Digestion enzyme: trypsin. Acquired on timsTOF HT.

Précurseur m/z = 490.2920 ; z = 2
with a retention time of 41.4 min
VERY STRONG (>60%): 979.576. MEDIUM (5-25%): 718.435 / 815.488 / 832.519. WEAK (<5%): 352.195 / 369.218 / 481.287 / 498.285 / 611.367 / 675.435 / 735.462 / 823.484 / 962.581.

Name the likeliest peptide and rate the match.
FPPRLPPR
Estimated probability: 0.99

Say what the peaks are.
y3-NH3 = 352.195 | y3 = 369.218 | p-H2O^2+ = 481.287 | b4 = 498.285 | b5 = 611.367 | y6-NH3 = 718.435 | y6 = 735.462 | y7-NH3 = 815.488 | y7 = 832.519